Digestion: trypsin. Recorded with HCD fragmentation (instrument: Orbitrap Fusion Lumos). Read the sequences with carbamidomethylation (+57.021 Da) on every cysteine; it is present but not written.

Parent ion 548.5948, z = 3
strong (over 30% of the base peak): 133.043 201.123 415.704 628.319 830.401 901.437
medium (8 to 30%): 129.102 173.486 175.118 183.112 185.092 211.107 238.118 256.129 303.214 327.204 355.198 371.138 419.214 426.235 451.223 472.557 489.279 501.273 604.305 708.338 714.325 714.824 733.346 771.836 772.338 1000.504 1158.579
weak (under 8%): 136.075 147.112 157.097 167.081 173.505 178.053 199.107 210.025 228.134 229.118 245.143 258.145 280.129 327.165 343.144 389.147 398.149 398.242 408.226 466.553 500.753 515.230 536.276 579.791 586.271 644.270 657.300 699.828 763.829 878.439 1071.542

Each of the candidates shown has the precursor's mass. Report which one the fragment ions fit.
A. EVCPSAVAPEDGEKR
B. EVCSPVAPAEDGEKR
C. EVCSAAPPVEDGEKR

A, which is EVCPSAVAPEDGEKR.

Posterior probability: 99%
What each peak is: 175.118 (y1), 303.214 (y2), 489.279 (y4), 245.143 (y4²⁺), 604.305 (y5), 733.346 (y6), 830.401 (y7), 415.704 (y7²⁺), 901.437 (y8), 451.223 (y8²⁺), 1000.504 (y9), 500.753 (y9²⁺), 1071.542 (y10), 536.276 (y10²⁺), 1158.579 (y11), 579.791 (y11²⁺), 628.319 (y12²⁺), 419.214 (y12³⁺), 708.338 (y13²⁺), 472.557 (y13³⁺), 229.118 (b2), 389.147 (b3), 644.270 (b6), 211.107 (b2-H2O), 371.138 (b3-H2O), 201.123 (a2), 157.097 (internal PS-CO), 167.081 (internal PS-H2O), 185.092 (internal PS), 238.118 (internal PSA-H2O), 256.129 (internal PSA), 258.145 (internal EK), 355.198 (internal PSAV), 426.235 (internal PSAVA), 133.043 (Imm-C(cam))